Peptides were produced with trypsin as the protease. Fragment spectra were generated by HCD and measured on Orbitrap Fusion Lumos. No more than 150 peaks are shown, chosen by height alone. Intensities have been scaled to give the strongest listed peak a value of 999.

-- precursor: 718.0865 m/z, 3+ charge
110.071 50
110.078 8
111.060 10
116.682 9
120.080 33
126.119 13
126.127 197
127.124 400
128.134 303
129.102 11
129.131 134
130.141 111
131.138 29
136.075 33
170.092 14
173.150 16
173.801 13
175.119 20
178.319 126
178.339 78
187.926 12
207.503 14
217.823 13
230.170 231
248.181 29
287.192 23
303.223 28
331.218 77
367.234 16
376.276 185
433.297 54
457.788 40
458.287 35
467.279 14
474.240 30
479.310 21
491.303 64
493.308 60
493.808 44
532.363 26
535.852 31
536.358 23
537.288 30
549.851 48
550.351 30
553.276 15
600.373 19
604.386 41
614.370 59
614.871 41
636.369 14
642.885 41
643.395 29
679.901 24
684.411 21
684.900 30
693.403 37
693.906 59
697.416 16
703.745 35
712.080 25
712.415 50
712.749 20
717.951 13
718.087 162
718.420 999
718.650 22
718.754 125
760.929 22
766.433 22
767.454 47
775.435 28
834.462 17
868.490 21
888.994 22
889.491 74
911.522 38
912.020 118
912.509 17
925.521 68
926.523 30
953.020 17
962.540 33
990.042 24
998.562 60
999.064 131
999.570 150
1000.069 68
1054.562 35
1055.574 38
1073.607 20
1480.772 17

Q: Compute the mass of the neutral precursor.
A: 2151.238 Da, the result of (m/z minus 1.00728) times 3.

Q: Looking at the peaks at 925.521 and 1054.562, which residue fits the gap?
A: Difference 129.041, in line with glutamate (E) (residue mass 129.043).

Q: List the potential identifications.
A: (tmt)-TPK(tmt)EAIEGTYIDK(tmt) (99%)

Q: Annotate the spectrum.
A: 126.119 reporter ion, 126.127 reporter ion, 127.124 reporter ion, 128.134 reporter ion, 129.131 reporter ion, 130.141 reporter ion, 131.138 reporter ion, 136.075 imm. Y, 230.170 cleaved tag, 303.223 a(1), 331.218 b(1), 376.276 y(1), 457.788 b(4)++, 458.287 b(4)++ iso1, 491.303 y(2), 493.308 b(5)++, 493.808 b(5)++ iso1, 549.851 b(6)++, 550.351 b(6)++ iso1, 604.386 y(3), 614.370 b(7)++, 614.871 b(7)++ iso1, 642.885 b(8)++, 684.900 b(9)-NH3++, 693.403 b(9)++, 693.906 b(9)++ iso1, 712.080 prec-H2O+++, 712.415 prec-NH3+++, 712.749 prec-NH3+++ iso1, 718.087 prec+++, 766.433 b(10)-NH3++, 767.454 y(4), 868.490 y(5), 888.994 b(12)++, 911.522 y(12)++, 925.521 y(6), 926.523 y(6) iso1, 1054.562 y(7), 1055.574 y(7) iso1

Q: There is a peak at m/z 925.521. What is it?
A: m/z 925.521 is identified as y(6), representing the last 6 residues (GTYIDK), charge 1+.

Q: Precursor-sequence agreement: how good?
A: Calculated m/z: 718.0871; error: -0.9 ppm.

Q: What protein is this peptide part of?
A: Small ribosomal subunit protein uS17 (RPS11, P62280), residues 46 to 58.

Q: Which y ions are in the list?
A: y1, y2, y3, y4, y5, y6, y7 and y12.